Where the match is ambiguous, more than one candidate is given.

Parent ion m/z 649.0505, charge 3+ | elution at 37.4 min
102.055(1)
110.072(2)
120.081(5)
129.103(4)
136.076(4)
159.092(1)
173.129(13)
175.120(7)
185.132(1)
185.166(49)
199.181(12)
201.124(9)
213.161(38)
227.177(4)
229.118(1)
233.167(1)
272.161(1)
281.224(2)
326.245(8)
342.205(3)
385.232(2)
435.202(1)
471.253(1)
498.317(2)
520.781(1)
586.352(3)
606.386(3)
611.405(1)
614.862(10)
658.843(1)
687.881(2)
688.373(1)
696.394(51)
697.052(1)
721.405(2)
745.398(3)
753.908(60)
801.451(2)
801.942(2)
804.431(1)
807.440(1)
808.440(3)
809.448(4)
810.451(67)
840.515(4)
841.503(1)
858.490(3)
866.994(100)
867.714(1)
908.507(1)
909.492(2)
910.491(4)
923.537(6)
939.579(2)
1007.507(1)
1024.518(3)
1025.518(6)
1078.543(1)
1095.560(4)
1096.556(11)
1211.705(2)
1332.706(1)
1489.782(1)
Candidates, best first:
1. VIIIDYGSQVTQLIARR (prob. 0.99)
Monoisotopic mass: 1944.1156 Da
Intensity explained: 85%
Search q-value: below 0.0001
Protein: GMP synthase [glutamine-hydrolyzing] (guaA, Q72D86)
Residues: 7-23
Order not shown by the fragments: S8-R16
Fragment matches:
* 175.120 = y1
* 586.352 = y10(2+)
* 614.862 = y11(2+)
* 696.394 = y12(2+)
* 753.908 = y13(2+)
* 810.451 = y14(2+)
* 866.994 = y15(2+)
* 923.537 = y16(2+)
* 213.161 = b2
* 326.245 = b3
* 385.232 = y3-NH3
* 498.317 = y4-NH3
* 611.405 = y5-NH3
* 840.515 = y7-NH3
* 939.579 = y8-NH3
* 687.881 = y12-NH3(2+)
* 1489.782 = y13-NH3
* 745.398 = y13-NH3(2+)
* 801.451 = y14-H2O(2+)
* 801.942 = y14-NH3(2+)
* 185.166 = a2
* 173.129 = VT-CO internal
* 199.181 = II-CO internal
* 201.124 = VT internal
* 227.177 = II internal
* 229.118 = ID internal
* 342.205 = IID internal
* 136.076 = imm Y

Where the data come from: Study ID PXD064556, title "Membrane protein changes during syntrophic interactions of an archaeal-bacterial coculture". Species in the dataset: Nitratidesulfovibrio vulgaris str. Hildenborough and Methanococcus maripaludis S2. Recorded for this sample: material: whole cells; medium: CCMA medium, anaerobic, 37 °C; time: stationary phase. The sample was digested using trypsin. Acquired on Orbitrap Exploris 480 with HCD.